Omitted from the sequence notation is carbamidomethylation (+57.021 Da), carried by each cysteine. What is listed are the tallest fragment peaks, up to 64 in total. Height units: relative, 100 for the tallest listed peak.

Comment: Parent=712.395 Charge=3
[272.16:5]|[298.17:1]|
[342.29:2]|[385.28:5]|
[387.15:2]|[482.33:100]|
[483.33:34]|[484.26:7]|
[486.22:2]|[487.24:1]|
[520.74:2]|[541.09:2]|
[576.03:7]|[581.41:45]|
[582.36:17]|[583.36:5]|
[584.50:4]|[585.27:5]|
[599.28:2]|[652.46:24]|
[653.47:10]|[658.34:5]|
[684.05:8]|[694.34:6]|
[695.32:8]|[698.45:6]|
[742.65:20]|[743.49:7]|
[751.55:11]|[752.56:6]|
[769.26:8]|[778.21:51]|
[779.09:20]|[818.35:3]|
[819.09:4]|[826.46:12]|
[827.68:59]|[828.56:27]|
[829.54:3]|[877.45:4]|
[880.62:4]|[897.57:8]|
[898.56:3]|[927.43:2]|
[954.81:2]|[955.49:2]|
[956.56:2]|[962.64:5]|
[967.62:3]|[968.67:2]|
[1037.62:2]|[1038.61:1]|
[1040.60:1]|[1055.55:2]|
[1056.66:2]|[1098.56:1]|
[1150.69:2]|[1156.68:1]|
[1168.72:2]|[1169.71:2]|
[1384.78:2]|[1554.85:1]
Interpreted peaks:
mz,ion
967.62,y8
684.05,y12++
769.26,b7
385.28,b7++
1040.60,b10 +ATV
1168.72,b11 +Q
698.45,b13++ +NL
751.55,b7-H2O
1150.69,b11-H2O
576.03,b11-H2O++
752.56,b7-H2O 13C
968.67,y8 13C
Shortlist:
  VDEPIKSATVQNLEIHITK (good, 85%)
Mods: none
Intensity explained: 10%
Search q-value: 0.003
Precursor neutral mass: 2134.163 Da

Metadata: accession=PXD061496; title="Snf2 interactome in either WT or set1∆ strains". Taxonomy: Saccharomyces cerevisiae. Recorded for this sample: material: Snf2-GFP affinity purification; extract: GFP nanobody pull-down, in-gel trypsin digest. For digestion, trypsin was used. The data come from Orbitrap Fusion. Fragments were measured at unit resolution, so match them within 0.5 m/z.